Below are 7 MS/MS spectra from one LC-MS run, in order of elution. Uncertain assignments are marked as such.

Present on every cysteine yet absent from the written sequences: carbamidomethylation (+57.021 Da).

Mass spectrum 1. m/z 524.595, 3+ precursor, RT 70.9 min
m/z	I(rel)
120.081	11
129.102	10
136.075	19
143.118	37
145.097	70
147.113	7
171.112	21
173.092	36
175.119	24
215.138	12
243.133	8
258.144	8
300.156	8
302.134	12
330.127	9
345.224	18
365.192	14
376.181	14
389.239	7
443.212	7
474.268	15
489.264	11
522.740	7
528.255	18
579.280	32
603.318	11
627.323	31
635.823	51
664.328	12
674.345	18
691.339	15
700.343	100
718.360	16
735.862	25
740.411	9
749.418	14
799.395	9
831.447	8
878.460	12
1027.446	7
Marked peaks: none made
Candidate: no reliable match

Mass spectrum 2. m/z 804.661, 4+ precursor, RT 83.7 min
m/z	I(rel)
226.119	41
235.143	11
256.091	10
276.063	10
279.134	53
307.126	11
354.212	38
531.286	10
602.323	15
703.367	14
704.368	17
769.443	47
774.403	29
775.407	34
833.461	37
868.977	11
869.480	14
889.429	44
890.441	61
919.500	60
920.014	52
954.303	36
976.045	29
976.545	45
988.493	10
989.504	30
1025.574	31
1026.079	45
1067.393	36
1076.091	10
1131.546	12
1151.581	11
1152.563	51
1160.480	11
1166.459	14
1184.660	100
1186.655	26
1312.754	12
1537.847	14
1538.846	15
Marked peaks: 226.12: internal-PQ | 276.06: internal-DC | 279.13: a2 | 307.13: b2 | 354.21: internal-PQK | 769.44: y14^2 | 833.46: y16^2 | 868.98: y17^2 | 869.48: y17^2 isotope | 919.50: y18^2 | 954.30: b8 | 976.05: y19^2 | 976.55: y19^2 isotope | 1025.57: y20^2 | 1026.08: y20^2 isotope | 1067.39: b9 | 1166.46: b10 | 1184.66: y11 | 1312.75: y12 | 1537.85: y14 | 1538.85: y14 isotope
Candidate: YE[Methyl]DCADADLVVITAGAPQKPGETRLDLVGK
P(correct): 25%
Also possible: anything else 75%

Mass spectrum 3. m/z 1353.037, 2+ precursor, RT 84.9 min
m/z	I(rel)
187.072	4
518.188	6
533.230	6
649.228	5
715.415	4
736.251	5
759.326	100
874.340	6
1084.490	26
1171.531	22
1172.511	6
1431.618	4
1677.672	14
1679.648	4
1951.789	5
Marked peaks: 187.07: b2 | 518.19: b5-H2O | 533.23: y4 | 649.23: b6-H2O | 736.25: b7-H2O | 759.33: y6 | 874.34: y7 | 1084.49: y9 | 1171.53: y10 | 1677.67: y14
Candidate: EGYGEMSCISCCVSPLDPENEDR isolated at M+1
P(correct): 90%
Monoisotopic mass: 2703.0557 Da

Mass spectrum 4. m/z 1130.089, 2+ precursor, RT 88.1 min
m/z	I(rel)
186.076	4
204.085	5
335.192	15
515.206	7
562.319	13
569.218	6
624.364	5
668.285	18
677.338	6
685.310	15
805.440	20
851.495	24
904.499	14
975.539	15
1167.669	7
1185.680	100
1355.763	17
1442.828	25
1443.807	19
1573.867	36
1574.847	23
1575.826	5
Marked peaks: 335.19: y3 | 562.32: y5 | 569.22: b6-NH3 | 668.29: b7-NH3 | 677.34: y6 | 685.31: b7 | 805.44: y7 | 904.50: y8 | 975.54: y9 | 1167.67: y11-H2O | 1185.68: y11 | 1355.76: y13 | 1442.83: y14 | 1573.87: y15
Candidate: GIDADNVMSGIPLAVKDNISTK isolated at M+1
P(correct): 90%
Monoisotopic mass: 2257.1624 Da

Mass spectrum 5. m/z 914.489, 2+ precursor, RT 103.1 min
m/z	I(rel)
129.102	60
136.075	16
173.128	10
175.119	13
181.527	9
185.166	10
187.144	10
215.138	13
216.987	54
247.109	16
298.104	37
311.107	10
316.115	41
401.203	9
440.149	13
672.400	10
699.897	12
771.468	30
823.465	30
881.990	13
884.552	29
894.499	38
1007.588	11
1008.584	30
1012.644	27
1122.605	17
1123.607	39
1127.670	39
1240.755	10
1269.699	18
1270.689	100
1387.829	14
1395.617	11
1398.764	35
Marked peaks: 136.08: imm. Y | 175.12: y1 | 247.11: b2-CH4SO | 311.11: b2 | 440.15: b3 | 672.40: y6 | 771.47: y7 | 881.99: precursor-CH4SO^2 | 884.55: y8 | 1012.64: y9 | 1127.67: y10 | 1240.76: y11 | 1387.83: y12
Candidate: M[Oxidation]YEFLDKLVTVSLPR isolated at M+1
P(correct): 99%
Monoisotopic mass: 1825.9648 Da

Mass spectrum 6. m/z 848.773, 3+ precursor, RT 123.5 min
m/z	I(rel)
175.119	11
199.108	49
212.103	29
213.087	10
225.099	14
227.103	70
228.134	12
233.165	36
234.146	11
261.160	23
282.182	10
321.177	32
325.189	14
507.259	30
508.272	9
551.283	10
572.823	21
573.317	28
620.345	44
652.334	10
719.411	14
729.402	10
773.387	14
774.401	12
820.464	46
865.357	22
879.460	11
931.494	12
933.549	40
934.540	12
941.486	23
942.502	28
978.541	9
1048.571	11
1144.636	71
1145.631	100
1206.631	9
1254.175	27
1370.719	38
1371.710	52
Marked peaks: 199.11: internal-PE-CO | 213.09: internal-PN[Deamidated] | 227.10: internal-PE | 228.13: internal-LN | 233.17: a2 | 234.15: y2 | 261.16: b2 | 321.18: y3 | 507.26: y4 | 573.32: y10^2 | 620.35: y5 | 719.41: y6 | 820.46: y7 | 931.49: b8 | 933.55: y8 | 1048.57: y9 | 1145.63: y10 | 1371.71: y12
Candidate: FLNTLDNIGNAPEPN[Deamidated]LTVLWSSK
P(correct): 85%
Also possible: FLNTLDNIGNAPEPNLTVLWSSK isolated at M+1 5%
Monoisotopic mass: 2543.2908 Da

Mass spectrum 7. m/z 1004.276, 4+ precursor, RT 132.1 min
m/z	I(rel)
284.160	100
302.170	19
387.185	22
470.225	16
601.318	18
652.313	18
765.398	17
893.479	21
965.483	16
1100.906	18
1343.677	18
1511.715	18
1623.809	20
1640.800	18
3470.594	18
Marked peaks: 284.16: b3-H2O | 302.17: b3 | 387.19: internal-SIAD | 601.32: b6 | 652.31: y5 | 765.40: y6 | 893.48: y7
Candidate: ITSIADIPAGYIDKENELIFGIQNDELFKLNFM[Oxidation]PK isolated at M+1
P(correct): 40%
Also possible: ITSIADIPAGYIDKENELIFGIQN[Deamidated]DELFKLNFM[Oxidation]PK 10%; anything else 50%

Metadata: Derived from Streptococcus mutans serotype C. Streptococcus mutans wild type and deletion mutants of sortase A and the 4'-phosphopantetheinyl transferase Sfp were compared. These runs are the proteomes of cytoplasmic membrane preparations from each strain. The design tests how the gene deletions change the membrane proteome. Experimental condition: material: cytoplasmic membrane; medium: Terleckyj defined medium; genotype: srtA deletion. Protein cleavage by trypsin. The mass spectrometer was Q Exactive HF.